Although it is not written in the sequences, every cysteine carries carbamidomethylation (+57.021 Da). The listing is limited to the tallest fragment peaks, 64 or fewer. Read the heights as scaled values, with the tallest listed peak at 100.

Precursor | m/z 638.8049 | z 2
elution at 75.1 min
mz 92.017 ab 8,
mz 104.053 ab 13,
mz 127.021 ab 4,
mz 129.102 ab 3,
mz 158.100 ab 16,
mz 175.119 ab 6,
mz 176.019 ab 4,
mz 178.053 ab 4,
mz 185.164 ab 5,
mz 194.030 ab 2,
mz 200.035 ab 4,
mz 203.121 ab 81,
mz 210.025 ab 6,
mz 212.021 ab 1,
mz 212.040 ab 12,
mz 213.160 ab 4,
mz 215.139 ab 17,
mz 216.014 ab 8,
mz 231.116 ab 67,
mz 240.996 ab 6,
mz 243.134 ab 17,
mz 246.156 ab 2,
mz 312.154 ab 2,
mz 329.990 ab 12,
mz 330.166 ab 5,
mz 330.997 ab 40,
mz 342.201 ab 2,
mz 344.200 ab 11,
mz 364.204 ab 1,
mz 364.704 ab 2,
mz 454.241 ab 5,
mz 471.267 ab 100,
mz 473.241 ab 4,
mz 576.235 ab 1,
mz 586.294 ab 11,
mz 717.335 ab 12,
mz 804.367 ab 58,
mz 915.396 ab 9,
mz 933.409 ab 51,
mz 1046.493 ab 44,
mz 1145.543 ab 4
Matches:
- MVIESMDPQAR, 99%
Elemental formula: C52H89N15O18S2; Monoisotopic mass: 1275.5951 Da; Backbone bonds with an ion: 8 of 10; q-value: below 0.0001; From protein: Beta-ketoacyl-[acyl-carrier-protein] synthase FabY (fabY, Q9HU15); Location: 28-38; Measured neutral mass: 1275.595 Da; Order not shown by the fragments: M1-V2, P8-Q9
Matched peaks:
104.053: imm M
175.119: y(1)
185.164: int(VI-CO)
203.121: a(2)
213.160: int(VI)
215.139: int(IE-CO)
231.116: b(2)
243.134: int(IE)
246.156: y(2)
312.154: int(IES-H2O)
330.166: int(IES)
342.201: int(VIE)
344.200: b(3)
454.241: y(4)-NH3
471.267: y(4)
473.241: b(4)
586.294: y(5)
717.335: y(6)
804.367: y(7)
915.396: y(8)-H2O
933.409: y(8)
1046.493: y(9)

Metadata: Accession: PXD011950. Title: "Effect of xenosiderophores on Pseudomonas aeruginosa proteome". The biological material was derived from Pseudomonas aeruginosa PAO1. The sample: strain: PAO1; material: cell lysate; medium: iron-starvation medium. Proteins were subjected to digestion with trypsin. Acquired on Q Exactive.